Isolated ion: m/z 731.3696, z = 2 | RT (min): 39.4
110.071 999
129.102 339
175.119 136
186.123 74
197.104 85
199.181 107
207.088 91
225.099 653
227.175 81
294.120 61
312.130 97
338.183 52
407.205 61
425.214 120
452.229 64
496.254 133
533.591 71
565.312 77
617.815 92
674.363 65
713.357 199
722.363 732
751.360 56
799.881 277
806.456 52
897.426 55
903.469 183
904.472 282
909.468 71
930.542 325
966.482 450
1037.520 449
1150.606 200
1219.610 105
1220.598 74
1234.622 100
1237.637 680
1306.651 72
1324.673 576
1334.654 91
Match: HSSLAGCQIINYR (0.99)
Modified residues: none; Elemental formula: C62H100N20O19S; Theoretical neutral mass: 1460.7194 Da; Precursor error: +3.6 ppm; Residues whose order the peaks leave open: Q8-I9
Fragment annotation:
- y1, 175.119
- y2, 338.183
- y3, 452.229
- y4, 565.312
- y6, 806.456
- y7, 909.468
- y8, 966.482
- y9, 1037.520
- y10, 1150.606
- y11, 1237.637
- y12, 1324.673
- b2, 225.099
- b3, 312.130
- b4, 425.214
- b5, 496.254
- b9, 897.426
- y11-NH3, 1220.598
- y12-H2O, 1306.651
- b2-H2O, 207.088
- b3-H2O, 294.120
- b4-H2O, 407.205
- a2, 197.104
- precursor-H2O++, 722.363
- internal II-CO, 199.181
- internal II, 227.175
- H immonium, 110.071

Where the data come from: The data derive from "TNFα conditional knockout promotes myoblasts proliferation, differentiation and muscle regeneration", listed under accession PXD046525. This one is from Mus musculus. Conditions of this sample: material: primary myoblasts; genotype: floxed control (Tnf flox); time: 2 days differentiation; extract: cytoplasmic protein fraction. Digested with trypsin. The instrument in this experiment was Orbitrap Exploris 480; ions were fragmented by HCD.